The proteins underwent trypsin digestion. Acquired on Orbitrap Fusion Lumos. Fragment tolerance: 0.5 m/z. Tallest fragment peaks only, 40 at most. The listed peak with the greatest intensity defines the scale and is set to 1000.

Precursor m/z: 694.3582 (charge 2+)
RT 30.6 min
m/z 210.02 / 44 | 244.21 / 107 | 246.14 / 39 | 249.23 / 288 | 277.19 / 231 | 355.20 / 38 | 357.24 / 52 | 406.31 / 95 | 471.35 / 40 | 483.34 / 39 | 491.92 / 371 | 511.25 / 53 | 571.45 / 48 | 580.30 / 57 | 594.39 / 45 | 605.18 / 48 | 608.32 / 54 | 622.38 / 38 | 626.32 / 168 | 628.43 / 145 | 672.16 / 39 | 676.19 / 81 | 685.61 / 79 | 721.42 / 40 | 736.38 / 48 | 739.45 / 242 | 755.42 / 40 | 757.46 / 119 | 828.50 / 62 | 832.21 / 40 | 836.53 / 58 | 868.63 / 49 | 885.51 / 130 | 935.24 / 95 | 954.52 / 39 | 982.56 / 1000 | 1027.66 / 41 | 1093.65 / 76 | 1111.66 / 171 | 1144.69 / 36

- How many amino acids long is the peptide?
  13 residues in total.

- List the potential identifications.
  YLEPGAEGVDIPK (99%)

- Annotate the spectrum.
  y10 982.56, y10++ 491.92, a2 249.23, y7-H2O 739.45, b2 277.19, y11 1111.66, y6 628.43, y9 885.51, y7 757.46, y2 244.21, b3 406.31, prec-H2O++ 685.61, y11-H2O 1093.65, y8 828.50, y3 357.24, y9-NH3 868.63, y5 571.45, b11 1144.69

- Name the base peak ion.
  m/z: 982.56 | Ion: y10 | Description: the last 10 residues (PGAEGVDIPK), charge 1+

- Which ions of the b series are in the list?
  b2, b3 and b11.

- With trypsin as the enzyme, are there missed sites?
  No.